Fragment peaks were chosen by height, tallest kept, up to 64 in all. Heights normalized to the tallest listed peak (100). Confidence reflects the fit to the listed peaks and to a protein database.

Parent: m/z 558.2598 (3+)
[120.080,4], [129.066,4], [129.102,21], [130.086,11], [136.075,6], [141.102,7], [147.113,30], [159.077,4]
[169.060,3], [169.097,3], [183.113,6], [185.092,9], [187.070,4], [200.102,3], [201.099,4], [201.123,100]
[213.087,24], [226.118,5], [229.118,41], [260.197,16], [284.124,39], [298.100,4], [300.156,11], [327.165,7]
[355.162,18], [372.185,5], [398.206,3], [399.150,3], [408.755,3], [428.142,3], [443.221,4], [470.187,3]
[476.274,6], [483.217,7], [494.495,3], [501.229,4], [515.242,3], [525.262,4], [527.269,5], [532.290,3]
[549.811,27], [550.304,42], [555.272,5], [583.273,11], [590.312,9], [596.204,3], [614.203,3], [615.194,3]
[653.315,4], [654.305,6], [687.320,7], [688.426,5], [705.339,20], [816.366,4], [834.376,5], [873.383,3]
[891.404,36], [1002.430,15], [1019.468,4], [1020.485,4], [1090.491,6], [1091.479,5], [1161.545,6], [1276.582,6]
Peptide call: DLAPDAAQGEDNSEIK
Probability: 0.99
Lower-ranked matches: none found
Chemical formula: C68H109N19O30
Calculated mass: 1671.7588 Da
Mass error: -0.7 ppm
Matched intensity: 73%
Bonds covered: 13 of 15
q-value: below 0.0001
Protein: Bridging integrator 2 (BIN2, Q9UBW5)
Protein positions: 298-313
Species: Homo sapiens
Specificity: one end was not made by the enzyme
Ions assigned: y1 at 147.11, y2 at 260.20, y4 at 476.27, y5 at 590.31, y6 at 705.34, y7 at 834.38, y8 at 891.40, y9 at 1019.47, y10 at 1090.49, y11 at 1161.55, y12 at 1276.58, y13²⁺ at 687.32, b2 at 229.12, b3 at 300.16, b6 at 583.27, b7 at 654.31, y1-H2O at 129.10, y1-NH3 at 130.09, y7-H2O at 816.37, y8-H2O at 873.38, y9-NH3 at 1002.43, y9-H2O²⁺ at 501.23, a2 at 201.12, int AP-CO at 141.10, int DA-CO at 159.08, int AP at 169.10, int PD-CO at 185.09, int DA at 187.07, int AQ at 200.10, int PD at 213.09, int APD at 284.12, int APDA at 355.16, int PDAAQ at 483.22

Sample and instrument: Source species: Homo sapiens. Conditions of this sample: material: L-PRF conditioned medium; extract: conditioned medium, 3 kDa ultrafiltration. The protease used was trypsin. MS instrument: LTQ Orbitrap Elite | fragmentation: HCD.